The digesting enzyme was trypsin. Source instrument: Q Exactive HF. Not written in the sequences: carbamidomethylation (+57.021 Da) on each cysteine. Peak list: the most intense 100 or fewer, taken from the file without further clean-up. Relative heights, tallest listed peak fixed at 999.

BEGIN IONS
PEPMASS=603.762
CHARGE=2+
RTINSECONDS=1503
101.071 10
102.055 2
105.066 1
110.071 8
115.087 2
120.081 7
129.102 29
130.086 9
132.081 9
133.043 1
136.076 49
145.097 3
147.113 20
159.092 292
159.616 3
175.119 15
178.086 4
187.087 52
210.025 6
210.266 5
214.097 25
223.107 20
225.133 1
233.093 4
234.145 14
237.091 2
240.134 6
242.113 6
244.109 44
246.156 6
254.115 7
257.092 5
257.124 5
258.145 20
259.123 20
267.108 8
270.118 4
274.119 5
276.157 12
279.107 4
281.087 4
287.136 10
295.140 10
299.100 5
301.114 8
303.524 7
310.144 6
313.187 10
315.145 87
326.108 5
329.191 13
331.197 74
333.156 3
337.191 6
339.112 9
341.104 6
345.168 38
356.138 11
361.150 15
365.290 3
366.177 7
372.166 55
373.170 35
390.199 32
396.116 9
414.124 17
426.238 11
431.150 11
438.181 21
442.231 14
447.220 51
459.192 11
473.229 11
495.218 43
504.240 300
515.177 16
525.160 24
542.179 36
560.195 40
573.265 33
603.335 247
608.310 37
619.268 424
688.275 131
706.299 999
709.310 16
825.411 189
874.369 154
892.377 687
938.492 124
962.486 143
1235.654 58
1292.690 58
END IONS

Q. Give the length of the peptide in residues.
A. 11 residues long.

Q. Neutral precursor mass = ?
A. 1205.509 Da = 2 × (m/z − 1.00728).

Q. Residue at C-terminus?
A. It is lysine (K).

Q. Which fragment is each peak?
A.
- 101.071: a2
- 102.055: imm(E)
- 129.102: y1-H2O
- 130.086: y1-NH3
- 147.113: y1
- 159.092: imm(W)
- 244.109: y5-NH3^2+
- 258.145: y2-H2O
- 274.119: int. WS
- 276.157: y2
- 301.114: int. GNE
- 315.145: b3
- 390.199: y3
- 438.181: y8-NH3^2+
- 447.220: y4
- 504.240: y5
- 619.268: y6
- 706.299: y7
- 874.369: y8-H2O
- 892.377: y8

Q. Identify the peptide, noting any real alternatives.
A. AGWWSN(+0.98)GGNEK 0.99

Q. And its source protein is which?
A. Chlorophyll a-b binding protein, chloroplastic (Lhcb3, Q9ZSJ4), residues 38 to 48.

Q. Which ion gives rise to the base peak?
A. That peak, m/z 706.299, is y7: the last 7 residues (SNGGNEK), charge 1+.

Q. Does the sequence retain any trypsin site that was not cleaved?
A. It has none.

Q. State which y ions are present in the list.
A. y1, y2, y3, y4, y5, y6, y7 and y8.